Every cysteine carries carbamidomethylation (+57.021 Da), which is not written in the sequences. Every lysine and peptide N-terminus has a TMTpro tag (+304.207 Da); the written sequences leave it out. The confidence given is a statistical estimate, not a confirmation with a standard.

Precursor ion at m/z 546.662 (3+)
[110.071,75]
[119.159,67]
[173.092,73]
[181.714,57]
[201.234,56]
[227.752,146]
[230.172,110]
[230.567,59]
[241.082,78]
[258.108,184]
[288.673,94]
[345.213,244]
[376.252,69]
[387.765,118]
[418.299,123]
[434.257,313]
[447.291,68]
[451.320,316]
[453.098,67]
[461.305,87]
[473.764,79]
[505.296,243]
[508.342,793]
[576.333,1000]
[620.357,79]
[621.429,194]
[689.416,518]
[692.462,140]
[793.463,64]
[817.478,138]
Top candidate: AEALQEALGK
Confidence in the match: 99%
Modifications: only the fixed ones
Monoisotopic mass: 1636.9645 Da
Bond coverage: 9 of 9
Taxon: Homo sapiens
Measured neutral mass: 1636.964 Da
Order not shown by the fragments: none
Peak identities:
258.11 QE internal
376.25 b1
451.32 y1
505.30 b2
508.34 y2
576.33 b3
621.43 y3
689.42 b4
692.46 y4
817.48 b5

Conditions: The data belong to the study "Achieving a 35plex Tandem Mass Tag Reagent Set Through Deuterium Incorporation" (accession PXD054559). Sample source (organism): Homo sapiens. The sample: material: cells. Proteins were cut into peptides with trypsin. Fragmentation method: HCD.